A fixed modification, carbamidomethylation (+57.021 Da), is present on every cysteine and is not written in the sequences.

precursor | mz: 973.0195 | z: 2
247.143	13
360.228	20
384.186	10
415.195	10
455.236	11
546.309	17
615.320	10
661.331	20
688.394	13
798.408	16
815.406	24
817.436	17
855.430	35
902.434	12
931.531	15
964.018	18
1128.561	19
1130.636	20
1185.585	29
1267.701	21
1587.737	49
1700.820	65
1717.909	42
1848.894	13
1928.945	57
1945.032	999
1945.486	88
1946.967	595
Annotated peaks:
688.394 y6
817.436 y7
1130.636 y10
1267.701 y11
1717.909 y15
815.406 b7
902.434 b8
384.186 b4-H2O
661.331 b6-NH3
964.018 precursor-H2O++
1945.032 precursor
Candidate sequences:
* VQSSYLHSLLETGELLR (highly likely, 90%)
Modified residues: none
Monoisotopic mass: 1944.0316 Da
Precursor mass error: -3.7 ppm
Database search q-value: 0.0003
Source protein: N-alpha-acetyltransferase 25, NatB auxiliary subunit (Naa25, Q8BWZ3)
Taxon: Mus musculus
Order not shown by the fragments: V1-Q2, S3-L6, T12-R17

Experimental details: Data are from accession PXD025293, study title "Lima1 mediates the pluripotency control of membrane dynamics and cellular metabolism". The sample under study is from Mus musculus. Proximity-biotinylated lysates (1 mg) digested with LysC/trypsin; biotinylated peptides enriched with anti-biotin antibody beads; C18 Stage tips; nanoElute C18 90 min gradient; timsTOF Pro positive mode PASEF. Proteolytic enzyme: trypsin. Source instrument: timsTOF Pro. The software merged each recognised isotope cluster into one peak at charge 1.